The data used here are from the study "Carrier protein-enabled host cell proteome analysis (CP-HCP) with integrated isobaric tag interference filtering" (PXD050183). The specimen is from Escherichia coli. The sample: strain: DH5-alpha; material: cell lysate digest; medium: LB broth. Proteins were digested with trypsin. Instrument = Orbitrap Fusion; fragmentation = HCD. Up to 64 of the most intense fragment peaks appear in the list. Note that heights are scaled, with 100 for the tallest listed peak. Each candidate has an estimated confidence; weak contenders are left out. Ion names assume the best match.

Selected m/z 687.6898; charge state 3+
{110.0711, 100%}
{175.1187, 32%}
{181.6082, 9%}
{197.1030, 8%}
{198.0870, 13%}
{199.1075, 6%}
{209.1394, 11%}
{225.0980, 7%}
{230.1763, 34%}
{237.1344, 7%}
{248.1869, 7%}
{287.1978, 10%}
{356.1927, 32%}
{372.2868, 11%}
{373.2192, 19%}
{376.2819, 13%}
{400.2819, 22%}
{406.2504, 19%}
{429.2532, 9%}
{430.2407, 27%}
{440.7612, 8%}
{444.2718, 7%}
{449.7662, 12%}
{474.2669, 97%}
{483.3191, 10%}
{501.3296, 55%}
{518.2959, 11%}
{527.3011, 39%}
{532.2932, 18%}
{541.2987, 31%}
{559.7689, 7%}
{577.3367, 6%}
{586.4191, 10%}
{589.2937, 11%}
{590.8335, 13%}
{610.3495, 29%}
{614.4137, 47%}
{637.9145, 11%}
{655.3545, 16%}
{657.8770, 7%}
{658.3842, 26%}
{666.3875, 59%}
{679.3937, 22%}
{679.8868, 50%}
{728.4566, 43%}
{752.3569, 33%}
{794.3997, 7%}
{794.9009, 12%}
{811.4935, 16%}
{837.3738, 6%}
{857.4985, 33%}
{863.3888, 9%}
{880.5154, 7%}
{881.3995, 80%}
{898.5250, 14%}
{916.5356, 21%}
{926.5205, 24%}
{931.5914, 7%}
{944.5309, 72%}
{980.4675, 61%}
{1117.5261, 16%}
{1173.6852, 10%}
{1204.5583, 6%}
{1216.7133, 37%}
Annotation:
Imm-H: 110.0711
y1: 175.1187
internal SH-28: 197.1030
internal TP: 199.1075
internal HV-28: 209.1394
internal SH: 225.0980
internal HV: 237.1344
y3-17: 356.1927
a2: 372.2868
y3: 373.2192
b2: 400.2819
y4: 474.2669
b3-18: 483.3191
b3: 501.3296
b8-18^2: 532.2932
b8^2: 541.2987
a4: 586.4191
y5: 589.2937
b9^2: 590.8335
b4: 614.4137
b10^2: 655.3545
b5: 728.4566
y6: 752.3569
b12^2: 794.3997
b12^2 13C: 794.9009
b6: 857.4985
y7-18: 863.3888
y7: 881.3995
a7: 916.5356
b7-18: 926.5205
b7: 944.5309
y8: 980.4675
y9: 1117.5261
y10: 1204.5583
Top candidate: (tmt)-GITINT(fo)SHVEYDTPTR - high
Mods: a TMT 6/10/11-plex tag on the N-terminus and formylation on T6 | Chemical formula: C86[13C]4H142N23[15N]O31 | Calculated mass: 2060.0377 Da | Error: +4.8 ppm | Cleavages seen: 13 of 15 | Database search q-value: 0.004 | Source protein: Elongation factor Tu (tufA, P0A6N3) | Location: 60-75 | Protein's organism: Escherichia coli | Stretches of unproven order: G1-I2, P14-T15